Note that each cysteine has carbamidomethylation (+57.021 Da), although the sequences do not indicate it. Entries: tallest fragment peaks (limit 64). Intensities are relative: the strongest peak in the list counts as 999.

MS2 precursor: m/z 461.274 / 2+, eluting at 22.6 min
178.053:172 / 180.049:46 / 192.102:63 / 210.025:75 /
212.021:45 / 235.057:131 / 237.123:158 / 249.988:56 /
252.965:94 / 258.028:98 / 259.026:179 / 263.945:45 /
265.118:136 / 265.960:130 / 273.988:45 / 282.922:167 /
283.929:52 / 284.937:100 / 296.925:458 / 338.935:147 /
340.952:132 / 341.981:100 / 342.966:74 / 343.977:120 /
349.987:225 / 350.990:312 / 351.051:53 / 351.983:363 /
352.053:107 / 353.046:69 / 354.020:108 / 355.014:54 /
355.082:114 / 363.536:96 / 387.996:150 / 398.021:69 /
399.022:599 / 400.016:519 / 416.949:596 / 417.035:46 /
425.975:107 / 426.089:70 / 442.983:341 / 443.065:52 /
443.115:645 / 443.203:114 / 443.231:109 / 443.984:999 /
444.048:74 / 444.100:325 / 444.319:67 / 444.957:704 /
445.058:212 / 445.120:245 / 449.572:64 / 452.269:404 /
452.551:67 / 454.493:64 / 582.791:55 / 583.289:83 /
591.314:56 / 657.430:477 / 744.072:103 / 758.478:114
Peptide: YTNVLIAK - 0.55
Observed mass: 920.533 Da
Assignments: {"y4": 444.319, "y6": 657.430, "y7": 758.478, "b2": 265.118, "b5": 591.314, "a2": 237.123, "precursor-H2O++": 452.269}

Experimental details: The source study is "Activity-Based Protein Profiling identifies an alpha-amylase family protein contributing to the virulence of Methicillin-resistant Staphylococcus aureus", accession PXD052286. Organism of origin: Staphylococcus aureus. Sample details: strain: USA300 JE2; material: cells; medium: tryptic soy agar with 100 mM MgCl2; time: 24 h growth; extract: streptavidin enrichment of probe-labelled proteins. Digestion of the proteins employed trypsin. The mass spectrometer used was LTQ Orbitrap, with CID as the fragmentation method.